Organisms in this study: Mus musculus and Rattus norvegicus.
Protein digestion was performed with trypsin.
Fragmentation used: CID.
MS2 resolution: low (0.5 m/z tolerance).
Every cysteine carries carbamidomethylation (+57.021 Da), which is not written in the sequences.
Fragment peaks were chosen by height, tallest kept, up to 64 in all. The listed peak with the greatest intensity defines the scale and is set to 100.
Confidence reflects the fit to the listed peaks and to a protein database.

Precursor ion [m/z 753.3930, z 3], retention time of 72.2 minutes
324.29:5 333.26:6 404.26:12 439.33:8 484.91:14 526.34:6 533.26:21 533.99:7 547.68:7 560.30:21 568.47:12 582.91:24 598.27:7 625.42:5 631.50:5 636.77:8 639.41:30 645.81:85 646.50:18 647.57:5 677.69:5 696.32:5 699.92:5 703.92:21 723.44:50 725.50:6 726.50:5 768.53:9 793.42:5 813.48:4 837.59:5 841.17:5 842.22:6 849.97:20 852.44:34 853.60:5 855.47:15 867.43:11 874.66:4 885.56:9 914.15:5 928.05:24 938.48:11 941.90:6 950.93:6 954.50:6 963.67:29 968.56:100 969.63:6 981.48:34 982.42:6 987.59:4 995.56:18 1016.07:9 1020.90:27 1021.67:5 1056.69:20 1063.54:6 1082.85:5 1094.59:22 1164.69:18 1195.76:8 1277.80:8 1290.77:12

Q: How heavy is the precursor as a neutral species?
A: 2257.157 Da, where the mass equals 3 times (m/z − 1.00728).

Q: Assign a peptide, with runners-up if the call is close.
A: MDELRPLIPVLEEYK(fo)ADAK
Certainty: highly likely, 90%

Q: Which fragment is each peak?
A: 333.26 is y3+; 404.26 is y4+; 560.30 is y5+; 723.44 is y6+; 852.44 is y7+; 981.48 is y8+; 1094.59 is y9+; 1290.77 is y11+; 645.81 is y11++; 885.56 is y15++; 855.47 is b7+; 968.56 is b8+; 484.91 is b8++; 533.26 is b9++; 1164.69 is b10+; 582.91 is b10++; 1277.80 is b11+; 639.41 is b11++; 703.92 is b12++; 768.53 is b13++; 849.97 is b14++; 928.05 is b15++; 963.67 is b16++; 1020.90 is b17++; 1056.69 is b18++; 954.50 is b16-H2O++; 853.60 is y7+ M+1; 969.63 is b8+ M+1; 982.42 is y8+ M+1

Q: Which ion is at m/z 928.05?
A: That's b15++ at m/z 928.05, in other words the first 15 residues (MDELRPLIPVLEEYK), charge 2+.

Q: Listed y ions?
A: y3, y4, y5, y6, y7, y8, y9, y11 and y15.

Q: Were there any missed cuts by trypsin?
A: No missed cleavages.

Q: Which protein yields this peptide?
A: Noelin (Olfm1, O88998, Mus musculus), residues 158 to 176 (other genes whose proteins hold it: 1).